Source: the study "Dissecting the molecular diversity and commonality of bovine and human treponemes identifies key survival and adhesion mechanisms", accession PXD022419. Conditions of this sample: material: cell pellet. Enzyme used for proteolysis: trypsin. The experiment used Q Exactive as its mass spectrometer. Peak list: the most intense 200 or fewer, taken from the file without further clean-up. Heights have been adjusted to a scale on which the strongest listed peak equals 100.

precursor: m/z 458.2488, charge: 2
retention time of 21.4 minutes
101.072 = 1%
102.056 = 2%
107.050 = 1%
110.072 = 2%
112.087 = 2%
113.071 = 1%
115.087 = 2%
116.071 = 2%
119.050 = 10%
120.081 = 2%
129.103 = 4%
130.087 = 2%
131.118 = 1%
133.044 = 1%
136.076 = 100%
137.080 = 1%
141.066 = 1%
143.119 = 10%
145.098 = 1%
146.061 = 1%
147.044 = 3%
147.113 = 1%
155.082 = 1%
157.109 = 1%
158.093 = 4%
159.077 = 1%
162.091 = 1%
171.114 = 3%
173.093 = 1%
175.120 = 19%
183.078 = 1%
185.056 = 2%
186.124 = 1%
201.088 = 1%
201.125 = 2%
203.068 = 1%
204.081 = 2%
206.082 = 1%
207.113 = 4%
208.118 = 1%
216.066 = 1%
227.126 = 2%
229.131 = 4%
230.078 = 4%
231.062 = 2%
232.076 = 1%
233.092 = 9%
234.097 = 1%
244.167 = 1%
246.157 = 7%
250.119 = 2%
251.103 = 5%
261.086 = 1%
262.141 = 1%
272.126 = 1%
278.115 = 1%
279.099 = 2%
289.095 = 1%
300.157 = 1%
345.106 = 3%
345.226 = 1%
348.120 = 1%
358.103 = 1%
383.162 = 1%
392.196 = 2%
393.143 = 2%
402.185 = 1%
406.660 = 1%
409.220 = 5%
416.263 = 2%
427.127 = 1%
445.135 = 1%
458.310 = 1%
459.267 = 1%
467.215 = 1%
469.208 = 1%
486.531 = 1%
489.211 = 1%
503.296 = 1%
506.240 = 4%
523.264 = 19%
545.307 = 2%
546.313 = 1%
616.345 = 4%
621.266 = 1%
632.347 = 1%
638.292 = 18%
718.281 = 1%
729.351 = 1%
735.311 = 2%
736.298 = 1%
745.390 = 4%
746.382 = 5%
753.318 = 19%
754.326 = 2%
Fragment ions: 175.120 is y1 +R, 246.157 is y2 +A, 345.226 is y3 +V, 416.263 is y4 +A, 545.307 is y5 +E, 616.345 is y6 +A, 745.390 is y7 +E, 171.114 is b2 +AV, 300.157 is b3 +E, 157.109 is y1-H2O, 158.093 is y1-NH3, 229.131 is y2-NH3, 143.119 is a2, 102.056 is imm E, 112.087 is imm R-NH3, 546.313 is y5 isotope
Sequence: AVEAEAVAR (99%)
Chemical formula: C38H66N12O14; Calculated monoisotopic mass: 914.4821 Da; Precursor mass error: +1.0 ppm; Intensity explained: 19%; Cleavages seen: 7 of 8; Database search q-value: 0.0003; Observed mass: 914.483 Da; Order taken from the database: A1-V2
Looks chimeric with: YDDNYAR, charge 2, m/z 458.70; its peaks: 279.099 is b2, 409.220 is y3, 523.264 is y4, 638.292 is y5, 753.318 is y6